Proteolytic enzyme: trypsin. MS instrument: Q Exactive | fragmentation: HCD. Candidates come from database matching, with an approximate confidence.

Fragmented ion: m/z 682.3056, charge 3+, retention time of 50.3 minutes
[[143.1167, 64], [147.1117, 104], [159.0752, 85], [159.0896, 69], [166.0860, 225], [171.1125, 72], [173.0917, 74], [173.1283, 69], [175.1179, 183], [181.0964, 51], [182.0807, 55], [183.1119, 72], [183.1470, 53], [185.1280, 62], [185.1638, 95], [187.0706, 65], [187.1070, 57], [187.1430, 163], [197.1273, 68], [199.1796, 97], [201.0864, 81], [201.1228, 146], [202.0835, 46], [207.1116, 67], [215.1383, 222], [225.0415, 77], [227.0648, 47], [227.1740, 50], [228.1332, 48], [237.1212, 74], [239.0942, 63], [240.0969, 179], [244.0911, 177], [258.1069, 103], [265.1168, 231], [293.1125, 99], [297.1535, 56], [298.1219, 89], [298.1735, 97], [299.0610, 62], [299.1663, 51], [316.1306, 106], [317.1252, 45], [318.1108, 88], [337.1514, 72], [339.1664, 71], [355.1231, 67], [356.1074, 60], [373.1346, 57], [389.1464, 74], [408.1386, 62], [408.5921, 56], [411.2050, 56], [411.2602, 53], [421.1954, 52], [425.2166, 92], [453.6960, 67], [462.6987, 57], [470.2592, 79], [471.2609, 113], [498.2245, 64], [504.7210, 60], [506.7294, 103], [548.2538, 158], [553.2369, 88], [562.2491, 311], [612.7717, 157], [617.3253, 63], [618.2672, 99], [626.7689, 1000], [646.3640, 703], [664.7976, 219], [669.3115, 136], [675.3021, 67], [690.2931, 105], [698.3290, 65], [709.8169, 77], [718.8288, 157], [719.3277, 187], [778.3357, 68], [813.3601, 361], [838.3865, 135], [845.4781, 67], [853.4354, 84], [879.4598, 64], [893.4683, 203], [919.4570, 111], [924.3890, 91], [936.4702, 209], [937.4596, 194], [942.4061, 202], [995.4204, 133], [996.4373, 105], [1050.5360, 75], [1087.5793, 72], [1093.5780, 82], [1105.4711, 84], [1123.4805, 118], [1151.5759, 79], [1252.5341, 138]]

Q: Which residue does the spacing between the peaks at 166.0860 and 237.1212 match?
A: For a gap of 71.0352, the match is alanine (A), with residue mass 71.0371.

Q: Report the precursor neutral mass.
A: Applying (m/z − 1.00728) × 3 yields 2043.895 Da.

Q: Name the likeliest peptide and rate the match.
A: ATGHGEHFSAQELAEQDAF, probability 99%

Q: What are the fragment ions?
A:
166.0860 → y1+
173.0917 → b2+
237.1212 → y2+
355.1231 → internal EQD-H2O
373.1346 → internal EQD
453.6960 → b9-H2O++
462.6987 → b9++
498.2245 → b10++
553.2369 → b6+
562.2491 → b11++
618.2672 → b12-NH3++
626.7689 → b12++
690.2931 → b7+
709.8169 → b14-H2O++
718.8288 → b14++
719.3277 → b14++ isotope
838.3865 → b16-H2O++
924.3890 → b9+
995.4204 → b10+
1105.4711 → b11-H2O+
1123.4805 → b11+
1252.5341 → b12+

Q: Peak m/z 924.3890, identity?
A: m/z 924.3890 corresponds to b9+, i.e. the first 9 residues (ATGHGEHFS), charge 1+.